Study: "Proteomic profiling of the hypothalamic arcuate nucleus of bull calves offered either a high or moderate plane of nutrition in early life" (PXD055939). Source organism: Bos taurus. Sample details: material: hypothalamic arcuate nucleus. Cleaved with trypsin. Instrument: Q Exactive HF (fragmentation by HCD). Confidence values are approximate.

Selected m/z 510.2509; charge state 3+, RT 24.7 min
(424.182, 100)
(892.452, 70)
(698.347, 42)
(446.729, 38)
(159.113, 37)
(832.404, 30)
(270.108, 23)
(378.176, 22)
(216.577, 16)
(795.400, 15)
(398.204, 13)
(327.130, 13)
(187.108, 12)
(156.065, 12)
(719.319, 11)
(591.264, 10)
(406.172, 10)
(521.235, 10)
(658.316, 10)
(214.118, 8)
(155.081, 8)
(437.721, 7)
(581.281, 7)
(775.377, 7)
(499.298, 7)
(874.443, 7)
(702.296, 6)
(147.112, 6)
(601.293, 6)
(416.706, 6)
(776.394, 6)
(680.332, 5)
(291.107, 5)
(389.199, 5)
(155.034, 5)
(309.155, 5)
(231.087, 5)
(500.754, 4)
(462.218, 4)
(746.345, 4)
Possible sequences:
#1 GGVPGPGDPPPSETHK (0.90)
Mods: none
Formula: C66H101N19O23
Monoisotopic mass: 1527.7318 Da
Precursor error: -0.6 ppm
Bonds covered: 7 of 15
From protein: RAS related (RRAS, Q2TBH2)
Position in protein: 16-31
Protein's organism: Bos taurus
Residues whose order the peaks leave open: G1-V3, P4-G5, P6-D8, S12-H15
Peak labels: 147.112 [y1] | 214.118 [b3] | 270.108 [int PGD] | 309.155 [int PGPG] | 327.130 [int GPGD] | 389.199 [y7-H2O++] | 398.204 [y7++] | 424.182 [int PGPGD] | 437.721 [y8-H2O++] | 446.729 [y8++] | 521.235 [int PGPGDP] | 581.281 [y11++] | 601.293 [y5] | 658.316 [y13++] | 680.332 [y6-H2O] | 698.347 [y6] | 795.400 [y7] | 874.443 [y8-H2O] | 892.452 [y8]